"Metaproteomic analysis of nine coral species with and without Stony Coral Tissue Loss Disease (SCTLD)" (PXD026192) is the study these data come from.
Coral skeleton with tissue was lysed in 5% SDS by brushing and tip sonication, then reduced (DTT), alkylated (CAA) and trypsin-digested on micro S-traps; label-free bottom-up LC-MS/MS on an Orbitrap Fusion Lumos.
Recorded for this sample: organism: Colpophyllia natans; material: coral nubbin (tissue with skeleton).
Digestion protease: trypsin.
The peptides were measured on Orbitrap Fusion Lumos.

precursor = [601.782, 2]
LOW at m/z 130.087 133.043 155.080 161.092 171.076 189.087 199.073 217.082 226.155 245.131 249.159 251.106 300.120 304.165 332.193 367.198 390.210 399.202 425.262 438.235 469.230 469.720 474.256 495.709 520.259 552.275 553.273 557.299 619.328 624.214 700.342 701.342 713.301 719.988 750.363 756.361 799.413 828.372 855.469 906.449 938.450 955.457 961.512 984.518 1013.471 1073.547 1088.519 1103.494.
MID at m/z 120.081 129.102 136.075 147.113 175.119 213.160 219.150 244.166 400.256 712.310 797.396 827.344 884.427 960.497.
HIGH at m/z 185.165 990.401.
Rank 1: VIYDC[Carbamidomethyl]NAGYK
ID confidence: near certain, 99%
Elemental formula: C53H79N13O17S
Calculated mass: 1201.5438 Da
Backbone bonds with an ion: 8 of 9
Peak labels: y1-H2O 129.102, y1-NH3 130.087, imm C(cam) 133.043, imm Y 136.075, y1 147.113, a2 185.165, b2 213.160, y3 367.198, y4 438.235, y8++ 495.709, y5 552.275, y6 712.310, y7 827.344, y8 990.401, y9 1103.494